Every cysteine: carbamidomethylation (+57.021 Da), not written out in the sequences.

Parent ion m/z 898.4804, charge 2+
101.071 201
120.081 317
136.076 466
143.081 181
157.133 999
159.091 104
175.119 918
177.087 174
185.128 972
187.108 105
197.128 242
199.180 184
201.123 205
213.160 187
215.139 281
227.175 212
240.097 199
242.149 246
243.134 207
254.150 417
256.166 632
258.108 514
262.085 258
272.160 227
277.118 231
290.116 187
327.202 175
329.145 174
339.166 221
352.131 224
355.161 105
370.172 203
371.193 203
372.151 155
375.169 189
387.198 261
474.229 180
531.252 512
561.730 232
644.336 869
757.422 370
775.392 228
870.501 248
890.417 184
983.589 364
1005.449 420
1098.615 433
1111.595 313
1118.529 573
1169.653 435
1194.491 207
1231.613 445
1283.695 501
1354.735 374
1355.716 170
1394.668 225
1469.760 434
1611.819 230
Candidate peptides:
  AIAADANADLLILGSPDR	0.99
Chemical formula: C77H130N22O27; Share of listed intensity explained: 57%; Observed mass: 1794.946 Da; Specificity: one end was not made by the enzyme; Order taken from the database: A1-I2, P16-D17
Peak assignments: [(157.133, "a(2)"), (185.128, "b(2)"), (175.119, "y(1)"), (644.336, "y(6)"), (256.166, "b(3)"), (258.108, "internal AAD"), (531.252, "y(5)"), (1283.695, "y(12)"), (1169.653, "y(11)"), (1469.760, "y(14)"), (1098.615, "y(10)"), (1354.735, "y(13)"), (757.422, "y(7)"), (983.589, "y(9)"), (387.198, "y(3)"), (870.501, "y(8)"), (1611.819, "y(16)"), (227.175, "internal LL"), (370.172, "y(3)-17"), (371.193, "internal IAAD"), (199.180, "internal LL-28"), (143.081, "internal AA"), (474.229, "y(4)"), (327.202, "b(4)"), (329.145, "internal AADA"), (372.151, "internal ADAN")]

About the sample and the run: Taxonomy: Synechococcus elongatus PCC 7942 = FACHB-805. Sample details: strain: PCC 7942; material: isolated thylakoid membranes; genotype: wild type; medium: BG11; treatment: growth light (40 µmol photons m-2 s-1); time: 14 days. Protease: trypsin. Instrument: Q Exactive.